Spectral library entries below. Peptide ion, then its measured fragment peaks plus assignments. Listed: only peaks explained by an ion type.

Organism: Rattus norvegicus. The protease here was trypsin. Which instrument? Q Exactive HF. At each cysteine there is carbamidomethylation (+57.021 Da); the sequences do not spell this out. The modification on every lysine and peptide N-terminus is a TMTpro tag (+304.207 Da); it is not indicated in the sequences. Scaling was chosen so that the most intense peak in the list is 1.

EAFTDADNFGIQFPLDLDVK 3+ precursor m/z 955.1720
120.08	0.294 [F immonium];
183.15	0.089 [internal-PL-CO];
211.14	0.041 [internal-PL];
217.08	0.035 [internal-TD];
242.15	0.039 [internal-IQ];
248.14	0.046 [internal-QF-CO];
262.12	0.032 [internal-NF];
276.13	0.042 [internal-QF];
299.17	0.040 [internal-GIQ];
301.11	0.033 [internal-ADN];
305.21	0.041 [tag ion];
326.17	0.193 [internal-PLD];
416.14	0.036 [internal-DADN];
434.26	0.105 [b1];
439.25	0.037 [internal-PLDL];
451.32	0.443 [y1];
473.24	0.033 [internal-FPLD];
505.29	0.145 [b2];
550.39	0.336 [y2];
554.28	0.120 [internal-PLDLD];
652.36	0.384 [b3];
665.42	0.317 [y3];
735.40	0.068 [b4-H2O];
753.41	0.223 [b4];
778.50	0.244 [y4];
850.43	0.097 [b5-H2O];
868.44	0.414 [b5];
893.53	0.257 [y5];
939.47	0.274 [b6];
1006.61	0.099 [y6];
1036.49	0.066 [b7-H2O];
1054.50	0.414 [b7];
1085.65	0.061 [y7-H2O];
1103.66	1.000 [y7];
1140.55	0.034 [a8];
1150.53	0.085 [b8-H2O];
1168.54	0.428 [b8];
1250.73	0.259 [y8];
1287.62	0.060 [a9];
1297.60	0.114 [b9-H2O];
1315.61	0.504 [b9];
1355.61	0.217 [b10-NH3];
1360.78	0.034 [y9-H2O];
1361.77	0.061 [y9-NH3];
1372.63	0.447 [b10];
1378.79	0.052 [y9];
1457.72	0.046 [a11];
1485.72	0.157 [b11];
1596.75	0.045 [b12-NH3];
1613.78	0.064 [b12];
1760.85	0.072 [b13]
Probability correct: 0.99

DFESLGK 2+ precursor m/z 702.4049
120.08	0.050 [F immonium];
305.21	0.157 [tag ion];
420.24	0.164 [b1];
451.32	0.107 [y1];
508.34	0.171 [y2];
567.31	0.051 [b2];
621.43	0.066 [y3];
668.36	0.034 [a3];
693.40	0.038 [precursor-H2O++];
696.35	0.151 [b3];
708.46	0.118 [y4];
765.37	0.035 [b4-H2O];
783.38	0.157 [b4];
837.51	0.038 [y5];
868.47	0.049 [a5];
878.46	0.045 [b5-H2O];
896.47	0.120 [b5];
953.49	0.065 [b6];
984.57	0.105 [y6];
1403.81	1.000 [precursor]
Probability correct: 0.99